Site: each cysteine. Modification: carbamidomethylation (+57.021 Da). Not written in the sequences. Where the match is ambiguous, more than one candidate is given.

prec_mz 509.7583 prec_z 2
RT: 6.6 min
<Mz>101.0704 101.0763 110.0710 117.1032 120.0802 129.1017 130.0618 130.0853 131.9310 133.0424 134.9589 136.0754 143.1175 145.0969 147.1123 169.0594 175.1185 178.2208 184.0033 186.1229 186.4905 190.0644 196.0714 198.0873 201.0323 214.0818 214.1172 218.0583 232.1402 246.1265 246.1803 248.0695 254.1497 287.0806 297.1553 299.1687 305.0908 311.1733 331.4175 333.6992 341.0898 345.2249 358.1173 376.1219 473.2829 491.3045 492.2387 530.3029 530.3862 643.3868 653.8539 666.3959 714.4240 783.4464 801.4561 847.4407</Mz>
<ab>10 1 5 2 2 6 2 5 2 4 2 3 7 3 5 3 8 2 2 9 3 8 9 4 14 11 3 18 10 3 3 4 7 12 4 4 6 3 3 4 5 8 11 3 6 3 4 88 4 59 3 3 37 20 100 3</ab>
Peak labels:
101.0704  imm Q
133.0424  imm C(cam)
175.1185  y1+
190.0644  a2+
218.0583  b2+
232.1402  y2+
248.0695  internal CS
287.0806  b3-H2O+
299.1687  internal LGQ
305.0908  b3+
345.2249  y3+
358.1173  b4-H2O+
473.2829  y4+
530.3029  y5+
643.3868  y6+
714.4240  y7+
783.4464  y8-H2O+
801.4561  y8+
Plausible peptides:
* GCSALGQLGR | firm, 99%
Mods: only the fixed ones
Formula: C40H71N15O14S
Calculated monoisotopic mass: 1017.5026 Da
Bond coverage: 8 of 9
Residues the ladder does not order: G1-C2

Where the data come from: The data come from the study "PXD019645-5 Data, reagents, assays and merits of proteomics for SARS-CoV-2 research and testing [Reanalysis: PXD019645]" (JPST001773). Proteins were digested with trypsin. Spectra from Orbitrap Fusion Lumos.